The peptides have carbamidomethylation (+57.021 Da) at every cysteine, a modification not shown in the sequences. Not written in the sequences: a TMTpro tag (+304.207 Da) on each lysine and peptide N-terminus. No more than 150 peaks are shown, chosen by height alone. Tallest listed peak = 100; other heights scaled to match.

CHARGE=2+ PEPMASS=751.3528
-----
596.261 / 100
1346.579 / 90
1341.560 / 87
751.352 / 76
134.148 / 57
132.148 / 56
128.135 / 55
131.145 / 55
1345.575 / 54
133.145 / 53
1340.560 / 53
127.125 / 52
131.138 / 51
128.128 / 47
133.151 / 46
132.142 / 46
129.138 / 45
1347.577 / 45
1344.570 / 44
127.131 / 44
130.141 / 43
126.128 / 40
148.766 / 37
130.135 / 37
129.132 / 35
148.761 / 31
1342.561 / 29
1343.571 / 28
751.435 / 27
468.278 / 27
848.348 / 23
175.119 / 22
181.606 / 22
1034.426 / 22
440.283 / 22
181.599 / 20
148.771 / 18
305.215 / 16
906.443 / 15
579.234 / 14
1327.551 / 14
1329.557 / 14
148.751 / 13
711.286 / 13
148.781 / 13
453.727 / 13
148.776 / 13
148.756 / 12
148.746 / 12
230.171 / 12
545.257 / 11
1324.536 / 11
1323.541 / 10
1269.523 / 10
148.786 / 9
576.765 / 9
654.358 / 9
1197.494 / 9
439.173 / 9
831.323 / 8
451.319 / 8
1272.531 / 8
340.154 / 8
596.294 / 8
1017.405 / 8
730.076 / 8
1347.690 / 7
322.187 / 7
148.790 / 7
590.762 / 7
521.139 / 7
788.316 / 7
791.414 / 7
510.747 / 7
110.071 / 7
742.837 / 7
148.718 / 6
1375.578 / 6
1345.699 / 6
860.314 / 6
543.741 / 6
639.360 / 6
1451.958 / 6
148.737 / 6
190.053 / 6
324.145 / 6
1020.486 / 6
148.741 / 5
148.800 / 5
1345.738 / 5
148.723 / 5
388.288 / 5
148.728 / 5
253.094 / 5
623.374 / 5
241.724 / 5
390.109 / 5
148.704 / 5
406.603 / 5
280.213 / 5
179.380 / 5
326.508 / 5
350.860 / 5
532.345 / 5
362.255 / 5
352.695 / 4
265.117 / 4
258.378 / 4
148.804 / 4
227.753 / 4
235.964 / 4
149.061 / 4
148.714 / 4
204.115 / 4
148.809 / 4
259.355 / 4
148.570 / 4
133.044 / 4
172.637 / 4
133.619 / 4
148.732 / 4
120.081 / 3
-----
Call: YWHDNCFR (confident, 99%)
Elemental formula: C62[13C]7H93N17[15N]2O17S
Calculated mass: 1500.6893 Da
Precursor mass error: +1.2 ppm
Bonds covered: 7 of 7
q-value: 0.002
Species: Mus musculus
Order not fixed by the main ion series: none
Labelled peaks: 175.119 y1 +R, 322.187 y2 +F, 596.261 y4 +NC, 711.286 y5 +D, 848.348 y6 +H, 1034.426 y7 +W, 468.278 b1 +Y, 654.358 b2 +W, 791.414 b3 +H, 906.443 b4 +D, 453.727 b4^2, 1020.486 b5 +N, 510.747 b5^2, 590.762 b6^2 +C, 579.234 y4-NH3, 831.323 y6-NH3, 1017.405 y7-NH3, 440.283 a1, 742.837 prec-NH3^2, 751.352 prec^2, 390.109 DNC internal, 439.173 WHD internal, 110.071 imm H, 120.081 imm F, 133.044 imm C(cam), 305.215 cleaved tag, 126.128 reporter, 127.125 reporter, 127.131 reporter, 128.128 reporter, 128.135 reporter, 129.132 reporter, 129.138 reporter, 130.135 reporter, 130.141 reporter, 131.138 reporter, 131.145 reporter, 132.142 reporter, 132.148 reporter, 133.145 reporter, 133.151 reporter, 134.148 reporter

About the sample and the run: The analysed material came from Mus musculus. The protein sample was treated with trypsin for digestion. Note that the data were acquired on Orbitrap Eclipse with HCD fragmentation.